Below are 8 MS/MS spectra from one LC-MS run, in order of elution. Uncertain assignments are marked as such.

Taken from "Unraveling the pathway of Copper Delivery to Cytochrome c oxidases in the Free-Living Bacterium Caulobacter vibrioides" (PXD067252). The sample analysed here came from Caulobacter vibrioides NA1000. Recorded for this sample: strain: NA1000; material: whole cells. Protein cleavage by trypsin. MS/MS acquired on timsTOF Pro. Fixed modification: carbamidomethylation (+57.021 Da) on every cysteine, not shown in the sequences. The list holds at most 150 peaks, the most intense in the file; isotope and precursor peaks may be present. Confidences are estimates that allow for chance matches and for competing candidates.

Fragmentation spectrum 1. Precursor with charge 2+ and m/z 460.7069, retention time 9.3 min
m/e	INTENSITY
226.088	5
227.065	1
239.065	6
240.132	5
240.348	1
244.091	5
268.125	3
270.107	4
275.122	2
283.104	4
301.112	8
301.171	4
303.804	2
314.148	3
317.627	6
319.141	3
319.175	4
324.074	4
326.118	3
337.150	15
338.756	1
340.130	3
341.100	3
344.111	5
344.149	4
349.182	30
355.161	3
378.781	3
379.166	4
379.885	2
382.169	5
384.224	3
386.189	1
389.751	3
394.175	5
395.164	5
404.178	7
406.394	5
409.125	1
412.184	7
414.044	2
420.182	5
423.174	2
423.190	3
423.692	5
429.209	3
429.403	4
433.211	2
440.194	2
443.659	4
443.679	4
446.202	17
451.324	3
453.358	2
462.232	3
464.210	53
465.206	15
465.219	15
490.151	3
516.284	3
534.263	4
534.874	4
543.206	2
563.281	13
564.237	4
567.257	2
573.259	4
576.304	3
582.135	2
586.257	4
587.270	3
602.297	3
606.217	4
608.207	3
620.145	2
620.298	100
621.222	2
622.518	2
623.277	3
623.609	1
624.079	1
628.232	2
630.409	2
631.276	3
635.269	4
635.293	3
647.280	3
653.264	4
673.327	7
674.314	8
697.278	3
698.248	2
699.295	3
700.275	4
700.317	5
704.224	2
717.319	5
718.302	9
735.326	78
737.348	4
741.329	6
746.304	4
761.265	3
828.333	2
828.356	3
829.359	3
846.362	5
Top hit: GQN(+0.98)GVDSSR - near certain, 99%
Peak annotations: int. QN(+0.98) = 244.091, b3-H2O = 283.104, b3 = 301.112, b4-H2O = 340.130, y3 = 349.182, y8-H2O++ = 423.190, y4-H2O = 446.202, y4 = 464.210, y5 = 563.281, y6-H2O = 602.297, y6 = 620.298, y7-H2O = 717.319, y7-NH3 = 718.302, y7 = 735.326, b8 = 746.304, y8-NH3 = 846.362

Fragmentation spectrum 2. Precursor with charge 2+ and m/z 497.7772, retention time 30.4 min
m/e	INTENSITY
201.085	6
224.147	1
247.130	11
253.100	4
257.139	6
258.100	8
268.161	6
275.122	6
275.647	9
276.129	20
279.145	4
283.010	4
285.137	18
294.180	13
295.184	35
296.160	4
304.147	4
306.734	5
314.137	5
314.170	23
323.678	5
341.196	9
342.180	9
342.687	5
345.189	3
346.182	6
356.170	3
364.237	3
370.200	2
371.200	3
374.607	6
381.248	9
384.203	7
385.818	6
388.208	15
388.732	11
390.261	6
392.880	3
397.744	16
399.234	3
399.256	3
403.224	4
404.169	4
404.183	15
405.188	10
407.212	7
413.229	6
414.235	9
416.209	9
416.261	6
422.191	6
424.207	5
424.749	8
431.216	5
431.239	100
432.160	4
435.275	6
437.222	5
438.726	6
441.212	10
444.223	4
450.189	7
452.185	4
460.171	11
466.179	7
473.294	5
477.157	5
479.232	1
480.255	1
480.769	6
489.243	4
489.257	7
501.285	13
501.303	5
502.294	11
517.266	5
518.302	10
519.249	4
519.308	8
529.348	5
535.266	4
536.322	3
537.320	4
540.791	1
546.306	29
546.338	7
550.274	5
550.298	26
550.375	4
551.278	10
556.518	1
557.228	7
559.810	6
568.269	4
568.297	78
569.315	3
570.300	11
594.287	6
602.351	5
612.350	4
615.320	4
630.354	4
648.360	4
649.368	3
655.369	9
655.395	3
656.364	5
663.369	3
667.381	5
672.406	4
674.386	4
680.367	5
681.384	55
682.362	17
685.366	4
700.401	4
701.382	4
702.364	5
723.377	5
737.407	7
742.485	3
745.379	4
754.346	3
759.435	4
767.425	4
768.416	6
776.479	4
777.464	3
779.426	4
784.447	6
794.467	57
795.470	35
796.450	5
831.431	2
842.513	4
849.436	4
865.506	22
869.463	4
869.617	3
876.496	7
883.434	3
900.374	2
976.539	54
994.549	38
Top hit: EALIHHFK - near certain, 99%
Peak annotations: b2 = 201.085, y2 = 294.180, b3-H2O = 296.160, b3 = 314.170, y5++ = 341.196, b6-H2O++ = 342.180, int. LIH = 364.237, int. IHH = 388.208, y6++ = 397.744, y3-H2O = 413.229, int. HHF = 422.191, y7-NH3++ = 424.749, y3 = 431.239, prec-NH3++ = 489.257, b5-H2O = 546.306, y4-NH3 = 551.278, y4 = 568.297, y5 = 681.384, b6 = 701.382, y6 = 794.467, y6 13C = 795.470, y7 = 865.506, prec = 994.549

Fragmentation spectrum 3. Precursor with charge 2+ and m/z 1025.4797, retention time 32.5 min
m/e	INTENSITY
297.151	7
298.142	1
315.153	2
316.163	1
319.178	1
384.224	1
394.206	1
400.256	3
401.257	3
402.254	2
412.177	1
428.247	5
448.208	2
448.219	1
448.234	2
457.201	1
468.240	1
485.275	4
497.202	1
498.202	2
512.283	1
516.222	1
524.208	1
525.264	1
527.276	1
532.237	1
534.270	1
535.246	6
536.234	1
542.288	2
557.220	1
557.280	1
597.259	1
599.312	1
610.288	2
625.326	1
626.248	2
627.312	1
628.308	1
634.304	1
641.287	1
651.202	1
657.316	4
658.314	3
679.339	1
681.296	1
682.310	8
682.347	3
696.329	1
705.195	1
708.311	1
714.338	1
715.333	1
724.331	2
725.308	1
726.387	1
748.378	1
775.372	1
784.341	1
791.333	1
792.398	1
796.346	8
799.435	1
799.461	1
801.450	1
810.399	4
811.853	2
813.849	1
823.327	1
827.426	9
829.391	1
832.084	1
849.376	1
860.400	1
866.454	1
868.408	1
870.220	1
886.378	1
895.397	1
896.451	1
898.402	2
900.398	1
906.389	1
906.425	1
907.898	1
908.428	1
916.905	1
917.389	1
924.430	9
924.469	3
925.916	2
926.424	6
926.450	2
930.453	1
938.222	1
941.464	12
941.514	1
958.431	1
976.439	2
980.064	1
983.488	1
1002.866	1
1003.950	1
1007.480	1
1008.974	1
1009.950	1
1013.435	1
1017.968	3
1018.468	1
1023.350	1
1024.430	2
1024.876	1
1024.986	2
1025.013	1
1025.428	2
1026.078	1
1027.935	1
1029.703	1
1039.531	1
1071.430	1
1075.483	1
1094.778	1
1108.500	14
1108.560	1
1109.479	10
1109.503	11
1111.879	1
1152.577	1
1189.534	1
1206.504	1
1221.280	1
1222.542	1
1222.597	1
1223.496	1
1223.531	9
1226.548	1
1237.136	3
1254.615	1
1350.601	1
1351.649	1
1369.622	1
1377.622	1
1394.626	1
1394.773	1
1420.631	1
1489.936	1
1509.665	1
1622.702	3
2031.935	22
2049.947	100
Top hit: VTNIGGDGLNPNTDFSQ(+0.98)GSR - very likely, 95%
Peak annotations: b3-H2O = 297.151, b3-NH3 = 298.142, y3 = 319.178, a4 = 400.256, b4 = 428.247, y4 = 448.219, b5-NH3 = 468.240, b5 = 485.275, b6-NH3 = 525.264, y5 = 535.246, b6 = 542.288, b7 = 657.316, b7 13C = 658.314, y6 = 682.310, b8-H2O = 696.329, b8 = 714.338, b9-NH3 = 810.399, y16++ = 811.853, b9 = 827.426, y17++ = 868.408, y8 = 898.402, y18-NH3++ = 916.905, b10-NH3 = 924.430, b10 = 941.464, y10 = 1109.479, b12 = 1152.577, y11-NH3 = 1206.504, y11 = 1223.531, b14-H2O = 1350.601, y16 = 1622.702, prec = 2049.947

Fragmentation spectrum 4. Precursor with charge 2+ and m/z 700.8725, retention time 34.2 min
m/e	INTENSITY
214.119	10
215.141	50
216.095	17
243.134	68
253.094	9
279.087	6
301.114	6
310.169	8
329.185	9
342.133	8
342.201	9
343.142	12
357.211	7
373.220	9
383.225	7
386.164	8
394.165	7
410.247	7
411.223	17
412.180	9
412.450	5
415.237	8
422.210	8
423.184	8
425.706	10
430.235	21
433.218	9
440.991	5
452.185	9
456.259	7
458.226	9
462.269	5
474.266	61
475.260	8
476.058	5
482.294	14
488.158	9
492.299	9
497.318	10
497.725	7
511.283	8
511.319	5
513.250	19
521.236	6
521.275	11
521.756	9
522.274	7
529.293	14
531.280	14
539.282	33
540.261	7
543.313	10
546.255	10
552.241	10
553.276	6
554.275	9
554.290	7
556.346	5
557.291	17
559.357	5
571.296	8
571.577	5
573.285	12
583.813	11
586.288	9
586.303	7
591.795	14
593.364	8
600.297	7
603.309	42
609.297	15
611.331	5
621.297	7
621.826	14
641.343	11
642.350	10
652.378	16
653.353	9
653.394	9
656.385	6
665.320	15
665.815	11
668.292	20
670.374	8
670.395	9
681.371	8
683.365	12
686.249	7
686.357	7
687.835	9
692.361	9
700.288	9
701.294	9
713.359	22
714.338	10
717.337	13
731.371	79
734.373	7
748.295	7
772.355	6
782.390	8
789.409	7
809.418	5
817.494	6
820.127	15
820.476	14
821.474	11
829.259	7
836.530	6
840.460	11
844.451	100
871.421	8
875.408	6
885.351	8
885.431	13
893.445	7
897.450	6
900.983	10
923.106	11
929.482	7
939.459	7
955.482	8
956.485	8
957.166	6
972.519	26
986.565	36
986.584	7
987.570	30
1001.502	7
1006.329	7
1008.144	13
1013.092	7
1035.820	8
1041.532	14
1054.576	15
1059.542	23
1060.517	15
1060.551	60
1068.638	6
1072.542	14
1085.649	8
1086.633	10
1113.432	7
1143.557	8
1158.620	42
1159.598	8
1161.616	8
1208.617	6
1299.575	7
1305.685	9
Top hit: ELVSQLQEGEIR - near certain, 99%
Peak annotations: a2 = 215.141, int. SQ = 216.095, b2 = 243.134, b3 = 342.201, b4-H2O = 411.223, y4-H2O = 456.259, y4 = 474.266, y9-NH3++ = 521.756, b5-H2O = 539.282, b5-NH3 = 540.261, b5 = 557.291, y10-NH3++ = 571.296, y5-NH3 = 586.288, y5 = 603.309, b6-NH3 = 653.353, b6 = 670.374, prec-NH3++ = 692.361, y6-H2O = 713.359, y6-NH3 = 714.338, y6 = 731.371, y7 = 844.451, y8-NH3 = 955.482, y8-NH3 13C = 956.485, y8 = 972.519, y9-H2O = 1041.532, y9 = 1059.542, y10 = 1158.620, b11-H2O = 1208.617

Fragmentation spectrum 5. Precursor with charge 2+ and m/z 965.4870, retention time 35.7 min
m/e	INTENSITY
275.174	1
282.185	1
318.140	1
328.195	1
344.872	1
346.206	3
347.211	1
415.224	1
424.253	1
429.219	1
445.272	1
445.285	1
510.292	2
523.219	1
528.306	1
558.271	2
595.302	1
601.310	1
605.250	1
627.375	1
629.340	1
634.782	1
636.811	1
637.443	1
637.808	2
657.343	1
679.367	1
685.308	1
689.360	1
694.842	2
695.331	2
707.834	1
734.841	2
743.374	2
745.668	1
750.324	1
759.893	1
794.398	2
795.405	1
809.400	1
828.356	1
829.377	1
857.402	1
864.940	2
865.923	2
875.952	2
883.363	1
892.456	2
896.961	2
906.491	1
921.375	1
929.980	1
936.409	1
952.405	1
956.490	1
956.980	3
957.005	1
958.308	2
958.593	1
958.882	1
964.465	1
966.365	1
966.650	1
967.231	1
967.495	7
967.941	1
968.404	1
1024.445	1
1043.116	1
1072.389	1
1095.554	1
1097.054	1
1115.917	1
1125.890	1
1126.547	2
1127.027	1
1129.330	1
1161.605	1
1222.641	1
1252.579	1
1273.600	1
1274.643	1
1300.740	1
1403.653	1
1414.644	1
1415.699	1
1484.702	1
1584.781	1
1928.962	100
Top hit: VTVDLEHN(+0.98)DNIYAVAAGK - likely, 65% / VTVDLEHNDNIYAVAAGK selected as M+1 - long shot, 15% / VTVDLEHNDN(+0.98)IYAVAAGK - long shot, 5%
Peak annotations (best match): y3 = 275.174, b3-H2O = 282.185, y4-H2O = 328.195, y4 = 346.206, y4 13C = 347.211, b4 = 415.224, y5 = 445.285, b5-H2O = 510.292, b5 = 528.306, b6 = 657.343, y7 = 679.367, b12++ = 707.834, b13-NH3++ = 734.841, b7 = 794.398, b7 13C = 795.405, y9 = 906.491, prec-H2O++ = 956.490, prec-NH3++ = 956.980, b9 = 1024.445, y12 = 1273.600, b12 = 1414.644

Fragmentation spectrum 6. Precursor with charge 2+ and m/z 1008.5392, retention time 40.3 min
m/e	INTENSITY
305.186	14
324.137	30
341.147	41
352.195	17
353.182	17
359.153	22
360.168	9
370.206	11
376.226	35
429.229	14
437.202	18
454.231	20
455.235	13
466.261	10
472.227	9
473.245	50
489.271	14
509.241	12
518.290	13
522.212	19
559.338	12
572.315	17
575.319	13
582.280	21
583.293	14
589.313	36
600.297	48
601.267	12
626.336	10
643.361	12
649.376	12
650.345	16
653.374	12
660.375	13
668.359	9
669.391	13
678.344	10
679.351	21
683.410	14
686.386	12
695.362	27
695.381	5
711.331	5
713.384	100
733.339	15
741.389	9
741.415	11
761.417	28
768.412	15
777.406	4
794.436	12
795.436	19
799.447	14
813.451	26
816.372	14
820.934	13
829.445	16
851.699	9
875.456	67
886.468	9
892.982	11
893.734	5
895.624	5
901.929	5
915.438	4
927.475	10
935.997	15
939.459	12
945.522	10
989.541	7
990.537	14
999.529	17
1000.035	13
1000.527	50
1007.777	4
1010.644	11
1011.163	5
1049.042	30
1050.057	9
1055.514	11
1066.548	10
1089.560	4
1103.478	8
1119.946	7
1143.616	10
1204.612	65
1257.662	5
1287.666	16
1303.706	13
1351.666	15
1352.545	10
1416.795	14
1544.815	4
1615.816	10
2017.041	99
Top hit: Q(+0.98)TQLQIVDTLNTAAAAAGTK - very likely, 95%
Peak annotations: y3 = 305.186, b3-H2O = 341.147, b3 = 359.153, int. QLQ = 370.206, y4 = 376.226, y10-H2O++ = 429.229, b4-H2O = 454.231, b4-H2O 13C = 455.235, y6 = 518.290, y7-NH3 = 572.315, b5-H2O = 582.280, b5 = 600.297, y8 = 660.375, b6-H2O = 695.381, b6 = 713.384, y9 = 761.417, b7-H2O = 794.436, b7-NH3 = 795.436, y17-NH3++ = 820.934, y17++ = 829.445, y10 = 875.456, b8 = 927.475, prec-H2O++ = 999.529, prec-H2O++ 13C = 1000.035, y13 = 1204.612, y14 = 1303.706, y15 = 1416.795, y16 = 1544.815

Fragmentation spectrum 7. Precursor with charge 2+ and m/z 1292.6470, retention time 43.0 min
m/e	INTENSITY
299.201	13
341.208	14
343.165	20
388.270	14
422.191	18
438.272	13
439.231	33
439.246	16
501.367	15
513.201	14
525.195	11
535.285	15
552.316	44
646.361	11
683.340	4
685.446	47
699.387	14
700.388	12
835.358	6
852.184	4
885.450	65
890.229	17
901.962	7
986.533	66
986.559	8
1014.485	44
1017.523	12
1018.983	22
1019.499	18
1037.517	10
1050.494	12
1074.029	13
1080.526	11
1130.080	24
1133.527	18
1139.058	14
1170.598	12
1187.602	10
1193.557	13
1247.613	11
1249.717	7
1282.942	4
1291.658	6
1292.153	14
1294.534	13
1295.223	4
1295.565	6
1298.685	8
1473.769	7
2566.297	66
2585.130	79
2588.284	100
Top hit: NPNLIFADEPTSALDGEN(+0.98)GQIVIR - very likely, 85%
Peak annotations: int. PNLI = 438.272, b4 = 439.231, b5-NH3 = 535.285, b5 = 552.316, y6 = 685.446, b6 = 699.387, b6 13C = 700.388, b8 = 885.450, y9 = 986.533, b9 = 1014.485, y21++ = 1130.080, y14 = 1473.769

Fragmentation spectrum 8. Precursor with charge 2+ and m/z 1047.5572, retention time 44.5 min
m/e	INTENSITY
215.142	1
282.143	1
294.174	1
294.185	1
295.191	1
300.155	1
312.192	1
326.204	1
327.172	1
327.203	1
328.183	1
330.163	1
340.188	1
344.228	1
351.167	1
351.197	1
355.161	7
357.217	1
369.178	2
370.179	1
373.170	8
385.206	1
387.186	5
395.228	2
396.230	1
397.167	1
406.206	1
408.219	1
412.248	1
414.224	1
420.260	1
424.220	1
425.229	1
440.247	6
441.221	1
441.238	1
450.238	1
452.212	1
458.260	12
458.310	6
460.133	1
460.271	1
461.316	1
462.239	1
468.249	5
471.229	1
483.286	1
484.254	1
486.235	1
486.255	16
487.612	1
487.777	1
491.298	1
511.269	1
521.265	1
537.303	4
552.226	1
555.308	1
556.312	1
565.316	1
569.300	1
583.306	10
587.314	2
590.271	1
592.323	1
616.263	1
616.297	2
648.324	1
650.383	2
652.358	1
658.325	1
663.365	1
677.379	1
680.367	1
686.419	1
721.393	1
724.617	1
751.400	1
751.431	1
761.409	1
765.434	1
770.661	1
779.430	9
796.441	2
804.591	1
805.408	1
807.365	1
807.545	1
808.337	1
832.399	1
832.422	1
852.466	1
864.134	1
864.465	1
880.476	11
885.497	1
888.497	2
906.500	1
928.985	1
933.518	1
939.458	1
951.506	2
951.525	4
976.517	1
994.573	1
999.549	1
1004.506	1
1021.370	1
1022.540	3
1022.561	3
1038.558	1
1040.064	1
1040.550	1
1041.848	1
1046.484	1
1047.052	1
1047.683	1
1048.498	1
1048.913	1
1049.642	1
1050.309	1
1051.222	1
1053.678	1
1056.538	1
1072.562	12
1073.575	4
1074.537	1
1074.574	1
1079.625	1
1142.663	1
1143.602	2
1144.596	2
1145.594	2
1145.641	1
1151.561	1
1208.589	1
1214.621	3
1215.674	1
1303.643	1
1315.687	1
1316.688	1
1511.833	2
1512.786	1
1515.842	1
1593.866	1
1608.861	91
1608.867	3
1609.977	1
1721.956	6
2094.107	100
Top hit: TGVDLPPVTAAPSSDLN(+0.98)GLLR - very likely, 90%
Peak annotations: b4-H2O = 355.161, b4 = 373.170, int. GVDL = 385.206, int. PPVT = 395.228, int. PPVT 13C = 396.230, int. PVTAA = 440.247, a5 = 458.260, y4 = 458.310, b5-H2O = 468.249, b5 = 486.255, int. PPVTAA = 537.303, y5-NH3 = 556.312, b6 = 583.306, b7 = 680.367, y6 = 686.419, a8 = 751.431, b8-H2O = 761.409, b8 = 779.430, y17-H2O++ = 852.466, b9 = 880.476, b10-H2O = 933.518, b10 = 951.506, b11 = 1022.561, prec-H2O++ = 1038.558, y10 = 1072.562, y10 13C = 1073.575, y10 13C2 = 1074.574, y11 = 1143.602, y11 13C = 1144.596, y11 13C2 = 1145.594, y12 = 1214.621, y13 = 1315.687, y13 13C = 1316.688, y16 = 1608.861, y17 = 1721.956, prec = 2094.107